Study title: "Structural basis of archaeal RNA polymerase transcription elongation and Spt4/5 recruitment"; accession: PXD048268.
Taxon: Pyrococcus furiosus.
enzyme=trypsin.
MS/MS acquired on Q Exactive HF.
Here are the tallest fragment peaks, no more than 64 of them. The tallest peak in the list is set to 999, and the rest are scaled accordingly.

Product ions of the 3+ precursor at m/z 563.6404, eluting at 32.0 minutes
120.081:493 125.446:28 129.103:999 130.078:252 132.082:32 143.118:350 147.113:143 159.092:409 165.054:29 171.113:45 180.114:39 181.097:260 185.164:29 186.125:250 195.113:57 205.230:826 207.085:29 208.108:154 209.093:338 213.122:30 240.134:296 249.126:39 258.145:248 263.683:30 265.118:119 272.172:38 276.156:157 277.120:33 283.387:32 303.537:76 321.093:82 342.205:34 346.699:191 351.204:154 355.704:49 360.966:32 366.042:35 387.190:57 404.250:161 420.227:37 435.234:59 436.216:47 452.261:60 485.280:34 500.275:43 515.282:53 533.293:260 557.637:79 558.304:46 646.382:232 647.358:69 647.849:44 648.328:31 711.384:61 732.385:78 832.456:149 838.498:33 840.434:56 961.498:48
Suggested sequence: QPGLGKFEWIEKEK
Conf.: secure, 99%
Modified residues: none
Chemical formula: C79H121N19O22
Calculated monoisotopic mass: 1687.8934 Da
Precursor mass error: +3.6 ppm
Intensity explained: 62%
Backbone bonds with an ion: 7 of 13
Source protein: DNA-directed RNA polymerase subunit Rpo7 (rpo7, Q8U439)
Protein positions: 167-180
Neutral mass: 1687.899 Da
Assignments: 120.081 Imm-F, 129.103 y1-H2O, 143.118 internal GL-CO, 147.113 y1, 159.092 Imm-W, 171.113 internal GL, 186.125 internal GK, 208.108 b2-H2O, 209.093 b2-NH3, 249.126 internal FE-CO, 258.145 y2-H2O, 276.156 y2, 277.120 internal FE, 355.704 b7-H2O++, 387.190 internal EKE, 404.250 y3, 420.227 b8-H2O++, 435.234 b5-H2O, 436.216 b5-NH3, 500.275 internal IEKE, 515.282 y4-H2O, 533.293 y4, 557.637 prec-H2O+++, 646.382 y5, 711.384 b7-NH3, 832.456 y6, 840.434 b8-NH3, 961.498 y7